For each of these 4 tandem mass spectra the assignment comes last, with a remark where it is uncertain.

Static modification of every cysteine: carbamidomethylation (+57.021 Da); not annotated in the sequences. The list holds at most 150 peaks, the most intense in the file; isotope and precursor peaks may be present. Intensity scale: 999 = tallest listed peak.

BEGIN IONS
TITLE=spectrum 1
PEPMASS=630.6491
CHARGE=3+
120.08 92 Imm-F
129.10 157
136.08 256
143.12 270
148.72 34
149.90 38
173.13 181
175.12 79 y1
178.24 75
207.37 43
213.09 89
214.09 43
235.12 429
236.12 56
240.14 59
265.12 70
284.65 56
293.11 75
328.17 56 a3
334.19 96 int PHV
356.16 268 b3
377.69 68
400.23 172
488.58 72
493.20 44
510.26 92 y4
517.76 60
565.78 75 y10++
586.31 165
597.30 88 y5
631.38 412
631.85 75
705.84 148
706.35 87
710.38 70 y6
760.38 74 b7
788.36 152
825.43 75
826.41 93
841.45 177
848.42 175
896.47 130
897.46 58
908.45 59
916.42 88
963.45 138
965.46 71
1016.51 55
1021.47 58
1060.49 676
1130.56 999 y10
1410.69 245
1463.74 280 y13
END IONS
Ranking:
1. (pyro)-QMLAPHVPHADLSTFSR - highly likely, 90%
PTMs: cyclisation to pyroglutamate on the N-terminus | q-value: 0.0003

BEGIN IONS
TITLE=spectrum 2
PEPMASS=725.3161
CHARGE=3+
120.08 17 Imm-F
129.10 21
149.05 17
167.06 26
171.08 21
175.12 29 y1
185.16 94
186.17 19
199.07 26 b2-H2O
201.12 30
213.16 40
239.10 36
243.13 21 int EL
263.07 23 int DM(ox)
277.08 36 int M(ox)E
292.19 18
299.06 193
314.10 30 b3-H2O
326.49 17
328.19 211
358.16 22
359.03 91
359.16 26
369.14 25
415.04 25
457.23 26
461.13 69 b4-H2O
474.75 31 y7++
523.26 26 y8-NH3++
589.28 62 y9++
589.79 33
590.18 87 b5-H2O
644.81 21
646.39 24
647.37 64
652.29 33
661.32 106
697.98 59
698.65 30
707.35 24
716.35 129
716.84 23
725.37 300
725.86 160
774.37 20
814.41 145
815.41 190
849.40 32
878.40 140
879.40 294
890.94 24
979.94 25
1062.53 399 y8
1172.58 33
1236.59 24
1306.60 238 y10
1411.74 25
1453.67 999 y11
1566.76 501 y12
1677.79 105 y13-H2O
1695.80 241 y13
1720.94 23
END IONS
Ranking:
1. ESDM(ox)ELFEDNPEEYVRR - almost certain, 99%
PTMs: oxidation on M4 | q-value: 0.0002

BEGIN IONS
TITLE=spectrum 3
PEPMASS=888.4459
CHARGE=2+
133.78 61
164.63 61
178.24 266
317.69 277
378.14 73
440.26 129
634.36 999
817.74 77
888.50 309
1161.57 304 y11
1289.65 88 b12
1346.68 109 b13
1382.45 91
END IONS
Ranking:
1. SEAAKQIITEMSGDAPK - about even, 60%

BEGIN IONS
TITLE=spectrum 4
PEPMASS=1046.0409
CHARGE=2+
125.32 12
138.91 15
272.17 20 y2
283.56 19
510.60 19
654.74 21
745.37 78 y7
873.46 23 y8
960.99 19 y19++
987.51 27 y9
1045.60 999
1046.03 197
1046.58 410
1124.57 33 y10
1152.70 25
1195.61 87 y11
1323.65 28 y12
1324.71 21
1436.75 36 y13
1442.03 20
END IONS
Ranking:
1. GLGAGDALLQAHNKPSSAMPR - highly likely, 90%
PTMs: none | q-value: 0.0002

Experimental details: Species listed for the study: Spodoptera frugiperda and Trichoplusia ni. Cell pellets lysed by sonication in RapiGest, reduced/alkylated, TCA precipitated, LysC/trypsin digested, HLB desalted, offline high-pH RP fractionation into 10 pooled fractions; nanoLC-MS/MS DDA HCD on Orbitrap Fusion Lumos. Digestion of the proteins employed trypsin. Note that fragments of known charge are reported as if singly charged.